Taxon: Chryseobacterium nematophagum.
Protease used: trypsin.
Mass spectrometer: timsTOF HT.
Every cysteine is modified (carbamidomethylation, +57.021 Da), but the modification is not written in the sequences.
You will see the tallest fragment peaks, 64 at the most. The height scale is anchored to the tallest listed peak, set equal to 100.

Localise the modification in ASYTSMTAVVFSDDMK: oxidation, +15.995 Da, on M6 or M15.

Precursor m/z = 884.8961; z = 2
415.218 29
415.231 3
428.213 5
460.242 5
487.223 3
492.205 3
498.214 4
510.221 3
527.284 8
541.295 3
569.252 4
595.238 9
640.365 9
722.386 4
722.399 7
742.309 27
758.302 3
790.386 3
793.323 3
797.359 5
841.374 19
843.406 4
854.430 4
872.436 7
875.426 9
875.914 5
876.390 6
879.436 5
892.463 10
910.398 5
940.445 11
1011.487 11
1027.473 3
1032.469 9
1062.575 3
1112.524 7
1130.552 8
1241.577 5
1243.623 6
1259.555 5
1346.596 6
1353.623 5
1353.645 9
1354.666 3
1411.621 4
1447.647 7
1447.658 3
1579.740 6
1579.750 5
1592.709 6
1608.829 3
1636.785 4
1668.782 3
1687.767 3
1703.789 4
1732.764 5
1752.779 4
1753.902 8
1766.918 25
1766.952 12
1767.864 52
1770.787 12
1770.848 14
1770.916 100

M6 is the modified position, so the peptide reads ASYTSM(ox)TAVVFSDDMK. y5 at 595.238, y7 at 841.374 and y8 at 940.445 can be matched with the modification on M6, but not with it on M15.

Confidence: firm
Peak identities: [(595.238, "y5"), (742.309, "y6"), (841.374, "y7"), (940.445, "y8"), (1011.487, "y9"), (1112.524, "y10"), (1259.555, "y11"), (1346.596, "y12"), (1447.647, "y13"), (510.221, "b5"), (758.302, "b7"), (1027.473, "b10"), (1592.709, "y14-H2O"), (492.205, "b5-H2O"), (910.398, "b9-H2O"), (876.390, "parent-NH3^2+")]